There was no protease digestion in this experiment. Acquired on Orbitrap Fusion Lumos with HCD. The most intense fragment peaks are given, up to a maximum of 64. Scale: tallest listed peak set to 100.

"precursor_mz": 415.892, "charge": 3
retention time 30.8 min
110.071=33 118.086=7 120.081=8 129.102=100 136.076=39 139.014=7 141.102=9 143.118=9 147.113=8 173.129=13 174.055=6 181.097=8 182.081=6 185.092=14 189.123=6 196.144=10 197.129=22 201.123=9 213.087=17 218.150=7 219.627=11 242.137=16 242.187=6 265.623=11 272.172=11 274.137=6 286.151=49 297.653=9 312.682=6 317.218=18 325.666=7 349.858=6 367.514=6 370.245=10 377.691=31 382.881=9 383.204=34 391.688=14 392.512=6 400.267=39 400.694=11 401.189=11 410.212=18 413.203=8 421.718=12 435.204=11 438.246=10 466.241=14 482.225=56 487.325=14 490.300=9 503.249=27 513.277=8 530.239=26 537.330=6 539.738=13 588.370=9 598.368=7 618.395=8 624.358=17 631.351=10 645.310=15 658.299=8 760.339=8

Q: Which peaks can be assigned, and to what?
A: 118.086 y1, 189.123 y2, 317.218 y3, 487.325 y5, 588.370 y6, 286.151 b2, 383.204 b3, 530.239 b4, 265.623 b4++, 658.299 b5, 466.241 b4-CH4SO, 410.212 p-NH3+++, 370.245 GIKA internal

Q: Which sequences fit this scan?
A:
1. REPM[Oxidation]QTGIKAV (99%)

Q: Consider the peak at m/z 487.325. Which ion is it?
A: The m/z 487.325 peak is y5, meaning the last 5 residues (GIKAV), charge 1+.

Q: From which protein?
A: ATP synthase F(1) complex subunit alpha, mitochondrial (ATP5F1A, P25705), residues 186 to 196.

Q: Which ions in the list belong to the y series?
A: y1, y2, y3, y5 and y6.

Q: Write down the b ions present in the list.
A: b2, b3, b4 and b5.